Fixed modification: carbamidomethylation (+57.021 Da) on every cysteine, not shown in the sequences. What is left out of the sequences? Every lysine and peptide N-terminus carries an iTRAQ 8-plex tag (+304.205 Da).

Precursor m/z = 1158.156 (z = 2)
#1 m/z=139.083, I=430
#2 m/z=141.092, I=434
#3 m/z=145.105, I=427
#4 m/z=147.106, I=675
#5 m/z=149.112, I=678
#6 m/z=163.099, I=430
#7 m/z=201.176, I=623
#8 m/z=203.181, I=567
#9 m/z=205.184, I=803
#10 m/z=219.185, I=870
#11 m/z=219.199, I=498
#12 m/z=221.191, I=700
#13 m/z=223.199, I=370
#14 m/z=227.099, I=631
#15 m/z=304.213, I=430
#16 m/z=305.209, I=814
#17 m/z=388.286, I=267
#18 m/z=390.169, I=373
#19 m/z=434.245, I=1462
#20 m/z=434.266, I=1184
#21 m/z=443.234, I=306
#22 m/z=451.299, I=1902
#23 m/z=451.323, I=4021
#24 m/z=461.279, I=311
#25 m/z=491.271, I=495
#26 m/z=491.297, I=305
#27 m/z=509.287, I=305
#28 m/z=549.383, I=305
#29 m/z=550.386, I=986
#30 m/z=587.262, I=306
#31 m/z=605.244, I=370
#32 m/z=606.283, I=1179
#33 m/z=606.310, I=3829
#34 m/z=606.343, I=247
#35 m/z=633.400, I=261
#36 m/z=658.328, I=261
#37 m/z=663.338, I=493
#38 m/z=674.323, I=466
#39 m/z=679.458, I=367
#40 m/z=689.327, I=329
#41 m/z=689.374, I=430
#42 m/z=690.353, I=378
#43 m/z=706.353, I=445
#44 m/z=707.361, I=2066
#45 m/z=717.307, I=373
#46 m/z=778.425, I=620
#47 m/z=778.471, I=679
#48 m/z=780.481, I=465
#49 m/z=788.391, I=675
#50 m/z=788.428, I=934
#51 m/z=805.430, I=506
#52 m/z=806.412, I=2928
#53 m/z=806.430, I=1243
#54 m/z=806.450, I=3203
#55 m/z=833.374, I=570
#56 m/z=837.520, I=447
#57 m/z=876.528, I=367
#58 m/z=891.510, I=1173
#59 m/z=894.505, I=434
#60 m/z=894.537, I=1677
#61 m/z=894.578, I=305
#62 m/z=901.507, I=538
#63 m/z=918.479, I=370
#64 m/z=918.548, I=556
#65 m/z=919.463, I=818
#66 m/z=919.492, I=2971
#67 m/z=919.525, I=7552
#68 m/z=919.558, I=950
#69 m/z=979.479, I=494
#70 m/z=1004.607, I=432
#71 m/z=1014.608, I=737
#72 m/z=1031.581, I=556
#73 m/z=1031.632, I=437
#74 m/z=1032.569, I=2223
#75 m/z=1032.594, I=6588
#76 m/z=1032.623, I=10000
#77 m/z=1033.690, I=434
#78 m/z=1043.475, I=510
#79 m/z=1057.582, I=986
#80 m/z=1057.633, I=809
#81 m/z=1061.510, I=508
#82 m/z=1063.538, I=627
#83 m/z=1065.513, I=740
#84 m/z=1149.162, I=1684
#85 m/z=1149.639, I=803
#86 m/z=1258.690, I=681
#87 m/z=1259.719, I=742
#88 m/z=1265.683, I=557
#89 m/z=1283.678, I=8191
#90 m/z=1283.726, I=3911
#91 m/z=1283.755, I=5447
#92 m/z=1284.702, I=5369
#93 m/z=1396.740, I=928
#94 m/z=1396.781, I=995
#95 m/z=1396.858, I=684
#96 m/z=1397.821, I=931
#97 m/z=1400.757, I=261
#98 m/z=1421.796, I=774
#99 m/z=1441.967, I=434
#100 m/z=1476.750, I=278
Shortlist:
1. EGDTVLLPEYGGTEVK	99%
Formula: C89[13C]14H167N23[15N]2O34 | Theoretical neutral mass: 2314.2518 Da | Share of listed intensity explained: 33% | From protein: Protein groES (Ahy_A02g007804, A0A445EDG5) | Protein's organism: Arachis hypogaea | Measured neutral mass: 2314.297 Da
Peak labels: 451.323 -> y1; 550.386 -> y2; 780.481 -> y4; 894.505 -> y6; 1057.582 -> y7; 1283.678 -> y9; 1396.781 -> y10; 491.271 -> b2; 606.310 -> b3; 707.361 -> b4; 806.412 -> b5; 919.492 -> b6; 1032.594 -> b7; 1258.690 -> b9; 1265.683 -> y9-H2O; 689.327 -> b4-H2O; 901.507 -> b6-H2O; 778.425 -> a5; 891.510 -> a6; 1149.639 -> prec-NH3^2; 390.169 -> internal-PEY

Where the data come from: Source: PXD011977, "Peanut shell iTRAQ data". The sample analysed here came from Arachis hypogaea. Experimental condition: run type: fraction series; material: shell; extract: high-pH reversed-phase peptide fraction; itraq channels: mixed treatment conditions. The digest was prepared with trypsin. Measurements were performed with TripleTOF 5600 as the instrument.